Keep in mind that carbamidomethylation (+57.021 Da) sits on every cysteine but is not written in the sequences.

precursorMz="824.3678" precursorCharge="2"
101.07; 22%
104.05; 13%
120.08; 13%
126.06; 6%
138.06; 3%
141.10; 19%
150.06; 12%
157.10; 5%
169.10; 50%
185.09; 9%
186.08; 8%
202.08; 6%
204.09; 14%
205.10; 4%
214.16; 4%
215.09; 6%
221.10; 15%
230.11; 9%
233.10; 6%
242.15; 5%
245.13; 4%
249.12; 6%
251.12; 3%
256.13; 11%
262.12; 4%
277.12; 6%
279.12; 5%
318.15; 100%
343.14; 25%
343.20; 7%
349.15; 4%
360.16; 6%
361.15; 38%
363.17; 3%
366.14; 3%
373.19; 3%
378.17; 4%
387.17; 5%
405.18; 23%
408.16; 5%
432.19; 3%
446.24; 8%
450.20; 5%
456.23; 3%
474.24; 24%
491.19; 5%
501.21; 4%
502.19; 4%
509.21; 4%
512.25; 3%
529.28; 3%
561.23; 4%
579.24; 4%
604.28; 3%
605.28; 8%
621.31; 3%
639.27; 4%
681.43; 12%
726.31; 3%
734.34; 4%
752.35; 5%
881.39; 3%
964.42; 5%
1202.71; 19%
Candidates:
  MTQIMFETFNSPAM (99%)
Modified residues: none
Mass error: +4.1 ppm
Residues whose order the peaks leave open: M1-T2, T8-N10
Ions assigned:
| m/z | ion |
|---|---|
| 150.06 | y1 |
| 221.10 | y2 |
| 318.15 | y3 |
| 405.18 | y4 |
| 233.10 | b2 |
| 361.15 | b3 |
| 474.24 | b4 |
| 605.28 | b5 |
| 752.35 | b6 |
| 881.39 | b7 |
| 387.17 | y4-H2O |
| 501.21 | y5-H2O |
| 502.19 | y5-NH3 |
| 215.09 | b2-H2O |
| 343.14 | b3-H2O |
| 456.23 | b4-H2O |
| 734.34 | b6-H2O |
| 964.42 | b8-H2O |
| 205.10 | a2 |
| 446.24 | a4 |
| 141.10 | PA-CO internal |
| 157.10 | SP-CO internal |
| 169.10 | PA internal |
| 185.09 | SP internal |
| 202.08 | NS internal |
| 214.16 | QI-CO internal |
| 230.11 | TQ internal |
| 242.15 | QI internal |
| 245.13 | IM internal |
| 249.12 | TF internal |
| 251.12 | MF-CO internal |
| 256.13 | SPA internal |
| 262.12 | FN internal |
| 277.12 | FE internal |
| 279.12 | MF internal |
| 343.20 | TQI internal |
| 349.15 | FNS internal |
| 360.16 | FET-H2O internal |
| 363.17 | TFN internal |
| 373.19 | QIM internal |
| 378.17 | FET internal |
| 408.16 | MFE internal |
| 450.20 | TFNS internal |
| 509.21 | MFET internal |
| 101.07 | Q immonium |
| 104.05 | M immonium |
| 120.08 | F immonium |

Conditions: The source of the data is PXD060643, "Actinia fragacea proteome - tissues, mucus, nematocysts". The sample was sourced from Actinia fragacea. Proteome survey of the sea anemone Actinia fragacea, comparing the venomous nematocyst extract with four tissues (acrorhagi, tentacles, mesenteric filaments, column) and mucus secretion. Nematocysts were isolated from pooled tentacles of specimen batches, and tissues and mucus were dissected from three specimens, to catalogue toxins, antimicrobial peptides and other bioactive proteins. Conditions of this sample: extract: SDT buffer protein extract, trypsin digest. The peptides result from digestion with trypsin. Precursors were fragmented using HCD; instrument: Q Exactive HF.